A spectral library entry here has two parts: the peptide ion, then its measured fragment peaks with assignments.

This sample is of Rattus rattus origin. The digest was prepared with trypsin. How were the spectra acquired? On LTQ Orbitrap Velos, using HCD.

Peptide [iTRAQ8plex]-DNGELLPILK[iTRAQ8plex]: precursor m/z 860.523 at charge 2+
101.088 Th / 33
102.055 Th / 68 [immonium E]
110.071 Th / 317
129.102 Th / 72
130.086 Th / 32
136.076 Th / 205
139.087 Th / 72
141.094 Th / 120
143.101 Th / 109
145.102 Th / 117
147.109 Th / 78
149.116 Th / 35
157.097 Th / 44
158.056 Th / 31
158.092 Th / 50
159.104 Th / 72
161.111 Th / 87
163.111 Th / 69
165.118 Th / 30
173.129 Th / 44
175.119 Th / 112
183.112 Th / 27
183.149 Th / 211
187.072 Th / 31
187.127 Th / 43
188.111 Th / 27
188.154 Th / 28
199.072 Th / 34
199.181 Th / 31
201.184 Th / 444
203.184 Th / 269
205.190 Th / 126
211.144 Th / 143
215.121 Th / 50
217.083 Th / 28
219.194 Th / 92
221.194 Th / 48
230.078 Th / 34
233.131 Th / 38
253.093 Th / 61
301.114 Th / 29
304.227 Th / 39
305.209 Th / 62 [intact tag]
316.097 Th / 31
322.237 Th / 48
373.119 Th / 31
390.298 Th / 31
418.294 Th / 151
420.236 Th / 326 [b1]
429.089 Th / 154
445.120 Th / 999
451.314 Th / 51 [y1]
531.377 Th / 36
534.279 Th / 97 [b2]
591.301 Th / 153 [b3]
614.412 Th / 34
674.331 Th / 25
675.322 Th / 49
692.347 Th / 196 [a4]
702.332 Th / 25 [b4-H2O]
703.318 Th / 62 [b4-NH3]
720.343 Th / 341 [b4]
805.427 Th / 46 [a5]
833.426 Th / 82 [b5]
P(correct): 99%

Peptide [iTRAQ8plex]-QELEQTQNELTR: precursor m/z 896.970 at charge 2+
101.071 Th / 308 [immonium Q]
102.055 Th / 338 [immonium E]
104.053 Th / 126
112.087 Th / 147 [immonium R-NH3]
122.063 Th / 129
129.066 Th / 299
139.087 Th / 114
141.094 Th / 225
143.100 Th / 247
144.077 Th / 149
145.102 Th / 205
147.109 Th / 156
158.092 Th / 431 [y1-NH3]
159.104 Th / 170
161.111 Th / 208
163.111 Th / 131
167.082 Th / 138
175.119 Th / 999 [y1]
185.092 Th / 129
195.076 Th / 237
197.128 Th / 227
201.184 Th / 573
203.184 Th / 329
205.190 Th / 161
212.103 Th / 506
213.088 Th / 282
215.084 Th / 141
215.139 Th / 398
223.071 Th / 123
225.123 Th / 234
226.082 Th / 342
230.114 Th / 450
240.098 Th / 546
241.082 Th / 206
243.109 Th / 152
243.134 Th / 287
244.093 Th / 293
258.109 Th / 390
259.140 Th / 303 [y2-NH3]
276.167 Th / 206 [y2]
306.108 Th / 117
308.161 Th / 140
322.236 Th / 113
323.135 Th / 322
324.116 Th / 140
326.170 Th / 150
327.104 Th / 185
338.098 Th / 126
340.162 Th / 138
341.145 Th / 235
342.121 Th / 129
344.129 Th / 280
353.181 Th / 170 [internal LEQ-H2O]
354.165 Th / 192
355.124 Th / 189
371.193 Th / 185 [internal LEQ]
372.149 Th / 125 [internal QNE]
389.251 Th / 284 [y3]
405.273 Th / 164 [a1]
433.269 Th / 783 [b1]
445.120 Th / 373
534.317 Th / 168 [a2]
562.311 Th / 512 [b2]
675.395 Th / 121 [b3]
P(correct): 99%

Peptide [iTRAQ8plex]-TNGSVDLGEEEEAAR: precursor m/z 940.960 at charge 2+
102.055 Th / 100 [immonium E]
112.087 Th / 70 [immonium R-NH3]
130.097 Th / 47
141.095 Th / 91
143.101 Th / 123
145.108 Th / 114
147.109 Th / 99
157.108 Th / 46 [y1-H2O]
158.093 Th / 263 [y1-NH3]
159.105 Th / 52
161.111 Th / 76
163.111 Th / 67
175.119 Th / 760 [y1]
187.071 Th / 154 [internal GE]
201.125 Th / 46
201.184 Th / 544
203.184 Th / 214
205.190 Th / 89
219.194 Th / 133
221.194 Th / 53
229.131 Th / 141 [y2-NH3]
241.081 Th / 194 [internal EE-H2O]
246.156 Th / 105 [y2]
259.092 Th / 208 [internal EE]
286.140 Th / 42 [internal DLG]
298.103 Th / 49 [internal GEE-H2O]
300.169 Th / 94 [y3-NH3]
302.115 Th / 42
305.211 Th / 45 [intact tag]
312.119 Th / 64 [internal EEA-H2O]
316.114 Th / 100 [internal GEE]
317.193 Th / 416 [y3]
330.129 Th / 45 [internal EEA]
352.114 Th / 58
362.232 Th / 161
370.124 Th / 112 [internal EEE-H2O]
388.134 Th / 65 [internal EEE]
388.247 Th / 307
401.146 Th / 42
406.259 Th / 115 [b1]
411.134 Th / 44
427.143 Th / 51
428.160 Th / 64
428.224 Th / 53 [y4-H2O]
429.089 Th / 218
441.164 Th / 40
445.120 Th / 999
446.235 Th / 291 [y4]
502.290 Th / 46 [b2-H2O]
520.302 Th / 157 [b2]
575.278 Th / 255 [y5]
577.324 Th / 87 [b3]
636.359 Th / 66 [a4]
646.345 Th / 90 [b4-H2O]
664.354 Th / 106 [b4]
704.321 Th / 204 [y6]
735.431 Th / 42 [a5]
763.425 Th / 45 [b5]
860.440 Th / 43 [b6-H2O]
861.425 Th / 73 [b6-NH3]
878.450 Th / 248 [b6]
890.386 Th / 182 [y8]
1003.470 Th / 482 [y9]
1118.500 Th / 70 [y10]
P(correct): 99%

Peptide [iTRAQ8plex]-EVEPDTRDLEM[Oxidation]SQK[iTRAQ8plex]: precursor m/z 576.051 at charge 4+
101.071 Th / 45 [immonium Q]
102.055 Th / 260 [immonium E]
105.066 Th / 29
141.094 Th / 55
143.101 Th / 54
145.107 Th / 55
147.109 Th / 60
153.110 Th / 71
201.124 Th / 33 [internal VE-CO]
201.184 Th / 247
203.183 Th / 118
205.190 Th / 32
213.087 Th / 53 [internal PD]
216.098 Th / 38 [internal SQ]
219.194 Th / 193
221.194 Th / 96
229.118 Th / 46 [internal VE]
281.185 Th / 70
301.674 Th / 68
305.211 Th / 89 [intact tag]
307.183 Th / 31
373.183 Th / 43 [internal DTR]
406.260 Th / 47 [a1]
414.199 Th / 42
429.089 Th / 87
433.251 Th / 46
434.253 Th / 999 [b1]
445.120 Th / 545
451.316 Th / 503 [y1]
455.715 Th / 31
486.266 Th / 28 [internal TRDL]
487.715 Th / 41
505.327 Th / 91 [a2]
533.321 Th / 485 [b2]
562.349 Th / 149 [y2-NH3]
563.339 Th / 27
579.375 Th / 50 [y2]
585.263 Th / 36 [internal PDTRD]
587.316 Th / 43
615.309 Th / 146
623.812 Th / 105 [b8^2+]
634.367 Th / 50 [a3]
662.363 Th / 309 [b3]
666.413 Th / 79 [y3]
673.863 Th / 29
680.353 Th / 47 [b9^2+]
682.377 Th / 92 [y9-CH4SO^2+]
698.348 Th / 71 [internal PDTRDL]
714.374 Th / 36 [y9^2+]
716.357 Th / 43
730.881 Th / 66
735.872 Th / 29 [b10-H2O^2+]
744.876 Th / 253 [b10^2+]
762.342 Th / 37
788.416 Th / 74 [y11-CH4SO^2+]
799.393 Th / 29
818.395 Th / 44 [b11^2+]
820.414 Th / 52 [y11^2+]
827.389 Th / 125
874.445 Th / 131 [b5]
875.436 Th / 36 [b5 M+1]
910.424 Th / 29
938.426 Th / 27
974.426 Th / 40
P(correct): 99%

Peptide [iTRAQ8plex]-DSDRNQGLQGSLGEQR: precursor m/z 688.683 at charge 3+
101.071 Th / 222 [immonium Q]
102.055 Th / 67 [immonium E]
110.072 Th / 62
112.087 Th / 144 [immonium R-NH3]
141.095 Th / 71
145.102 Th / 61
154.061 Th / 93
157.108 Th / 59 [y1-H2O]
158.082 Th / 489
158.117 Th / 108
159.104 Th / 74
161.111 Th / 85
163.111 Th / 61
175.119 Th / 602 [y1]
186.078 Th / 82
187.071 Th / 90 [internal GE]
188.111 Th / 77
201.184 Th / 271
203.130 Th / 120
203.184 Th / 133
219.195 Th / 103
240.099 Th / 76
255.109 Th / 82
268.141 Th / 117
269.124 Th / 164
286.151 Th / 236 [y2-NH3]
297.155 Th / 499
303.177 Th / 845 [y2]
329.172 Th / 76
384.242 Th / 61
389.702 Th / 77 [b4^2+]
420.237 Th / 450 [b1]
429.088 Th / 159
437.181 Th / 63
438.212 Th / 59 [b5-NH3^2+]
445.120 Th / 999
454.203 Th / 72
472.216 Th / 87 [y4-NH3]
484.258 Th / 63
489.242 Th / 194 [y4]
507.266 Th / 71 [b2]
510.754 Th / 63 [b6^2+]
539.264 Th / 230 [b7^2+]
581.811 Th / 94
595.805 Th / 141 [b8^2+]
602.328 Th / 98 [y5]
622.297 Th / 223 [b3]
639.321 Th / 76
659.836 Th / 121 [b9^2+]
713.867 Th / 61
717.861 Th / 108
721.874 Th / 116 [y13^2+]
722.862 Th / 117 [b11-H2O^2+]
731.859 Th / 80 [b11^2+]
732.372 Th / 67 [b11^2+ M+1]
746.381 Th / 314 [y7]
761.375 Th / 79 [b4-NH3]
822.906 Th / 189 [y15^2+]
857.411 Th / 135 [y8-NH3]
874.438 Th / 200 [y8]
875.429 Th / 129 [b5-NH3]
880.425 Th / 71
987.522 Th / 68 [y9]
1044.547 Th / 181 [y10]
P(correct): 99%